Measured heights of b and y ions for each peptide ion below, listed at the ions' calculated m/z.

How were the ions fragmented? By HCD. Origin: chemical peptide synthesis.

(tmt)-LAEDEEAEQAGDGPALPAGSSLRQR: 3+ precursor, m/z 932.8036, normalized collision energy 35
	175.119, 500 <y1>
	303.178, 200 <y2>
	343.254, 800 <b1>
	414.291, 400 <b2>
	486.273, 1300 <y9++>
	542.815, 400 <y10++>
	543.334, 600 <b3>
	626.860, 500 <y12++>
	655.370, 9999 <y13++>
	658.361, 1400 <b4>
	712.884, 100 <y14++>
	741.395, 200 <y15++>
	776.913, 200 <y16++>
	787.404, 900 <b5>
	803.448, 200 <y7>
	840.942, 500 <y17++>
	874.485, 100 <y8>
	905.464, 100 <y18++>
	916.446, 1800 <b6>
	940.982, 500 <y19++>
	971.538, 1700 <y9>
	987.483, 1500 <b7>
	1005.504, 300 <y20++>
	1070.025, 800 <y21++>
	1084.622, 200 <y10>
	1116.526, 1600 <b8>
	1127.538, 400 <y22++>
	1155.659, 100 <y11>
	1192.060, 200 <y23++>
	1227.578, 800 <y24++>
	1244.584, 900 <b9>
	1247.617, 100 <b23++>
	1252.712, 100 <y12>
	1309.734, 1000 <y13>
	1311.646, 400 <b24++>
	1315.621, 500 <b10>
	1372.643, 200 <b11>
	1487.670, 2099 <b12>
	1544.691, 400 <b13>

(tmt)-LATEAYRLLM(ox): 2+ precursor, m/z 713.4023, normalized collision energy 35
	166.053, 2500 <y1>
	279.137, 1999 <y2>
	343.254, 8398 <b1>
	392.221, 400 <y3>
	414.291, 3899 <b2>
	515.339, 2199 <b3>
	517.795, 9999 <b7++>
	548.323, 400 <y4>
	574.337, 3899 <b8++>
	630.879, 9701 <b9++>
	644.382, 5800 <b4>
	711.386, 400 <y5>
	715.419, 7201 <b5>
	782.423, 1300 <y6>
	878.482, 2099 <b6>
	1012.513, 1000 <y8>
	1083.550, 1899 <y9>

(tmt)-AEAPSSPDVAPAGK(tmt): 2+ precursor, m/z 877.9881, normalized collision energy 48
	301.207, 4499 <b1>
	376.276, 1100 <y1>
	430.250, 9999 <b2>
	433.297, 1800 <y2>
	501.287, 3401 <b3>
	504.334, 800 <y3>
	598.340, 400 <b4>
	601.387, 3899 <y4>
	672.424, 1100 <y5>
	685.372, 800 <b5>
	771.493, 300 <y6>
	772.404, 400 <b6>
	984.484, 1400 <b8>

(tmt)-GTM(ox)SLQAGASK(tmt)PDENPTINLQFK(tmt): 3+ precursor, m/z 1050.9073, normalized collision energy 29
	287.192, 769 <b1>
	376.276, 6923 <y1>
	388.239, 1538 <b2>
	523.344, 6923 <y2>
	595.361, 769 <y8++>
	622.307, 769 <b4>
	651.403, 4614 <y3>
	735.391, 1538 <b5>
	753.921, 8461 <b11++>
	764.487, 3845 <y4>
	822.943, 769 <y12++>
	859.961, 9228 <b13++>
	863.449, 2307 <b6>
	878.530, 9228 <y5>
	924.482, 3076 <b14++>
	934.487, 1538 <b7>
	981.504, 6923 <b15++>
	991.614, 2307 <y6>
	1001.572, 3076 <y13++>
	1062.545, 1538 <b9>
	1092.661, 1538 <y7>
	1109.118, 2307 <y16++>
	1137.096, 1538 <b18++>
	1144.636, 2307 <y17++>
	1149.577, 769 <b10>
	1189.714, 9999 <y8>
	1194.117, 769 <b19++>
	1208.665, 2307 <y18++>
	1250.660, 769 <b20++>
	1265.208, 1538 <y19++>
	1303.757, 3076 <y9>
	1308.724, 1538 <y20++>
	1314.689, 2307 <b21++>
	1388.223, 769 <b22++>
	1432.800, 7690 <y10>
	1506.835, 769 <b11>
	1644.879, 6923 <y12>

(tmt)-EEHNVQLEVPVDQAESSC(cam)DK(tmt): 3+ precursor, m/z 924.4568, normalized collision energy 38
	313.161, 1899 <b3++>
	326.170, 100 <y3++>
	359.213, 400 <b1>
	369.686, 500 <y4++>
	370.182, 9999 <b4++>
	376.276, 4099 <y1>
	419.716, 6498 <b5++>
	483.746, 9501 <b6++>
	488.255, 900 <b2>
	491.303, 800 <y2>
	540.288, 2300 <b7++>
	604.809, 2099 <b8++>
	625.314, 1100 <b3>
	651.333, 700 <y3>
	654.343, 200 <b9++>
	732.846, 100 <y11++>
	738.365, 900 <y4>
	739.357, 1500 <b4>
	825.397, 1300 <y5>
	838.426, 1200 <b5>
	954.440, 800 <y6>
	966.484, 700 <b6>
	967.472, 200 <y15++>
	1025.477, 600 <y7>
	1079.568, 300 <b7>
	1153.536, 300 <y8>
	1208.611, 800 <b8>
	1268.563, 400 <y9>
	1307.679, 300 <b9>
	1464.684, 400 <y11>

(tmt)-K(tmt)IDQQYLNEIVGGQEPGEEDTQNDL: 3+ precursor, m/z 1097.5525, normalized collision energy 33
	247.129, 200 <y2>
	361.172, 200 <y3>
	408.273, 600 <b3++>
	472.302, 100 <b4++>
	489.230, 100 <y4>
	536.332, 1100 <b5++>
	587.428, 300 <b1>
	590.278, 200 <y5>
	617.863, 1800 <b6++>
	674.405, 1800 <b7++>
	700.512, 200 <b2>
	731.427, 2400 <b8++>
	795.948, 9999 <b9++>
	815.539, 1000 <b3>
	852.490, 4599 <b10++>
	902.024, 2300 <b11++>
	930.535, 700 <b12++>
	943.598, 200 <b4>
	959.046, 500 <b13++>
	1023.075, 500 <b14++>
	1071.656, 400 <b5>
	1087.597, 1300 <b15++>
	1117.464, 2099 <y10>
	1234.720, 400 <b6>
	1246.507, 100 <y11>
	1347.804, 400 <b7>
	1461.847, 200 <b8>

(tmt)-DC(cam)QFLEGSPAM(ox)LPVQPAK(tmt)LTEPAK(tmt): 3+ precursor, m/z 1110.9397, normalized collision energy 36
	345.197, 1899 <b1>
	376.276, 3000 <y1>
	447.313, 400 <y2>
	505.228, 1200 <b2>
	544.366, 9999 <y3>
	622.903, 1000 <y7++>
	633.286, 3401 <b3>
	658.421, 200 <y8++>
	673.408, 1600 <y4>
	706.948, 8398 <y9++>
	770.977, 2300 <y10++>
	774.456, 3300 <y5>
	780.355, 5600 <b4>
	820.511, 200 <y11++>
	869.037, 7597 <y12++>
	887.540, 3000 <y6>
	893.439, 5400 <b5>
	925.579, 1500 <y13++>
	999.097, 200 <y14++>
	1022.481, 6899 <b6>
	1079.503, 3401 <b7>
	1083.142, 700 <y16++>
	1126.658, 200 <y17++>
	1155.169, 400 <y18++>
	1166.535, 9999 <b8>
	1219.690, 300 <y19++>
	1222.640, 400 <b18++>
	1244.798, 1400 <y7>
	1276.232, 200 <y20++>
	1279.182, 200 <b19++>
	1315.835, 800 <y8>
	1334.625, 1999 <b10>
	1394.227, 200 <b21++>
	1412.888, 7001 <y9>
	1481.660, 1100 <b11>
	1540.946, 800 <y10>
	1594.744, 1000 <b12>
	1640.015, 300 <y11>
	1737.068, 1800 <y12>

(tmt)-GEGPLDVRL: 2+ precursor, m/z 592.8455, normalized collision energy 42
	287.192, 800 <b1>
	288.203, 500 <y2>
	387.271, 9999 <y3>
	416.234, 1800 <b2>
	473.256, 2600 <b3>
	502.298, 100 <y4>
	527.298, 200 <b8++>
	570.308, 400 <b4>
	683.393, 700 <b5>
	769.457, 500 <y7>
	798.419, 4899 <b6>
	897.488, 200 <b7>
	898.499, 100 <y8>

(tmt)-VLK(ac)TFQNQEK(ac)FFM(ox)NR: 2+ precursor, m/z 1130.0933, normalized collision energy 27
	175.119, 2700 <y1>
	289.162, 1700 <y2>
	329.239, 9999 <b1>
	436.197, 1700 <y3>
	442.323, 7499 <b2>
	583.266, 2300 <y4>
	612.428, 9501 <b3>
	713.476, 4299 <b4>
	730.334, 2300 <y5>
	860.544, 2800 <b5>
	900.440, 1800 <y6>
	988.603, 3200 <b6>
	1029.482, 1600 <y7>
	1102.646, 2099 <b7>
	1230.704, 1800 <b8>
	1271.584, 1300 <y9>
	1359.747, 2400 <b9>
	1529.853, 1400 <b10>
	1647.758, 1200 <y12>

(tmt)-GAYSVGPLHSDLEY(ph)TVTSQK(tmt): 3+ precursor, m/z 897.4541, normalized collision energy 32
	287.192, 1100 <b1>
	358.229, 1200 <b2>
	376.276, 8700 <y1>
	504.334, 2800 <y2>
	556.309, 5297 <b9++>
	591.366, 4499 <y3>
	599.825, 3100 <b10++>
	608.324, 1800 <b4>
	657.338, 9999 <b11++>
	692.414, 6201 <y4>
	707.393, 2300 <b5>
	713.880, 5200 <b12++>
	764.414, 5097 <b6>
	778.401, 5600 <b13++>
	791.482, 3200 <y5>
	858.906, 3401 <y12++>
	892.530, 4499 <y6>
	899.916, 6801 <b14++>
	950.440, 1899 <b15++>
	974.551, 6801 <b8>
	1135.560, 2400 <y7>
	1264.602, 1700 <y8>
	1377.686, 1899 <y9>
	1492.713, 1300 <y10>

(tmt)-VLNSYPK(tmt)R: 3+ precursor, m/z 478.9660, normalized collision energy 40
	175.119, 9999 <y1>
	315.218, 900 <y3++>
	329.239, 3701 <b1>
	396.750, 800 <y4++>
	440.266, 600 <y5++>
	442.323, 3401 <b2>
	497.288, 600 <y6++>
	553.830, 1899 <y7++>
	556.366, 4799 <b3>
	629.430, 1100 <y3>
	630.889, 1400 <b7++>
	643.398, 4299 <b4>
	806.461, 1400 <b5>
	879.525, 600 <y5>
	993.568, 700 <y6>
	1106.652, 1300 <y7>

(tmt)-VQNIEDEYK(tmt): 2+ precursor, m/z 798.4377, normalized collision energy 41
	329.239, 9999 <b1>
	376.276, 5497 <y1>
	457.297, 7597 <b2>
	513.271, 100 <y6++>
	539.339, 4399 <y2>
	571.340, 8700 <b3>
	668.382, 4099 <y3>
	684.424, 2199 <b4>
	783.409, 1800 <y4>
	813.467, 1400 <b5>
	912.451, 1899 <y5>
	928.494, 4099 <b6>
	1025.535, 600 <y6>
	1057.536, 1200 <b7>
	1139.578, 600 <y7>
	1220.600, 300 <b8>
	1267.637, 200 <y8>

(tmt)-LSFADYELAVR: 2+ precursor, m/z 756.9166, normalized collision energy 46
	175.119, 8700 <y1>
	274.187, 1000 <y2>
	343.254, 3701 <b1>
	345.224, 1200 <y3>
	430.286, 3300 <b2>
	458.309, 3300 <y4>
	577.355, 2199 <b3>
	587.351, 500 <y5>
	648.392, 1500 <b4>
	750.414, 4299 <y6>
	763.419, 9999 <b5>
	865.441, 300 <y7>
	926.482, 1700 <b6>
	936.479, 300 <y8>
	1055.525, 1800 <b7>
	1083.547, 200 <y9>
	1168.609, 200 <b8>
	1170.579, 500 <y10>
	1338.714, 100 <b10>